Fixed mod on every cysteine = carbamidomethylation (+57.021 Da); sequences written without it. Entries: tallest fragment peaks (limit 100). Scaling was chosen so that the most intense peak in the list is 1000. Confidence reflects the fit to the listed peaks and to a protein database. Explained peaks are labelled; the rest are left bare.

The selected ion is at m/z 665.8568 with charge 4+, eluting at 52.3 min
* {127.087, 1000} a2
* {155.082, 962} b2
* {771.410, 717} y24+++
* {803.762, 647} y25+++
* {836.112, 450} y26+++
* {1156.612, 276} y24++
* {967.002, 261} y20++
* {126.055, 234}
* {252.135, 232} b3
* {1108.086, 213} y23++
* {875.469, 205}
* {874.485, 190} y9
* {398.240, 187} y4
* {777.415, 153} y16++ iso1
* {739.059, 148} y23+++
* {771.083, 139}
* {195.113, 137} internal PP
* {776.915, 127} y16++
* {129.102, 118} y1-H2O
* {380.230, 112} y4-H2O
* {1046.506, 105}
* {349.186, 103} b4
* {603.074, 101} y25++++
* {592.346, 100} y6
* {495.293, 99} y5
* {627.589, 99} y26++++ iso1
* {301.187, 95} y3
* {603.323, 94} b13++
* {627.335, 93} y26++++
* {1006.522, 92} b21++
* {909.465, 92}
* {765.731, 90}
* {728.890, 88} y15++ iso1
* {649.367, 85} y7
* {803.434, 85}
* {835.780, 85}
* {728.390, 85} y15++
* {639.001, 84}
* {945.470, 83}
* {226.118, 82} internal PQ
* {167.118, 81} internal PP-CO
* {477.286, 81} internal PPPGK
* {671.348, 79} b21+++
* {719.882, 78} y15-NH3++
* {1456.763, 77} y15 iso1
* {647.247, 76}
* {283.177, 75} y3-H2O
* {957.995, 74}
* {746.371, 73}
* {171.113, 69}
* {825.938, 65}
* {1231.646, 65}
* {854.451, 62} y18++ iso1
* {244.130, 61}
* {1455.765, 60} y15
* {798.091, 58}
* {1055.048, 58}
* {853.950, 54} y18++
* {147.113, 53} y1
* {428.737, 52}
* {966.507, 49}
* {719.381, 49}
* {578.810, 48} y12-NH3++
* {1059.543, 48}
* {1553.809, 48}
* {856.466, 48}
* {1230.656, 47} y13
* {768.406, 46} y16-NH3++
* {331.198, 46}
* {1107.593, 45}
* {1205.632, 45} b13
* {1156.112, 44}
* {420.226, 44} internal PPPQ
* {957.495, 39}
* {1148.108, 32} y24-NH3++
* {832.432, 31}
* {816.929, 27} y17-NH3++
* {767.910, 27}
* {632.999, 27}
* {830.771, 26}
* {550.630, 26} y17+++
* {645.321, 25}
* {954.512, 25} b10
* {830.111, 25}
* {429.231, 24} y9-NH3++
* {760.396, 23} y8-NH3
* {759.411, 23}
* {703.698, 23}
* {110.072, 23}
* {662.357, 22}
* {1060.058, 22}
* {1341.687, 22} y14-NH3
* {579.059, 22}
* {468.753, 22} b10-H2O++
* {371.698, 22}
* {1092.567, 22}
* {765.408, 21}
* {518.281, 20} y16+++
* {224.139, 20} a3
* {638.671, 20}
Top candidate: GPPPPPGKPQ[Deamidated]GPPPQGGNKPQGPPPPGK
Reliability: 95%
Molecular formula: C121H186N34O34 | Monoisotopic mass: 2659.3871 Da | Mass error: +4.1 ppm | Matched intensity: 76% | Cleavages seen: 17 of 27 | Residues whose order the peaks leave open: G1-P2, P6-K8, P9-Q10, P14-Q15, G16-K19, P20-Q21, P26-G27

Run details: Sample source (organism): Homo sapiens. The sample: material: stimulated saliva; extract: LysC and trypsin digest; method: nano-LC C18 reversed phase, Q Exactive HF, top12 DDA HCD. Acquired with HCD fragmentation.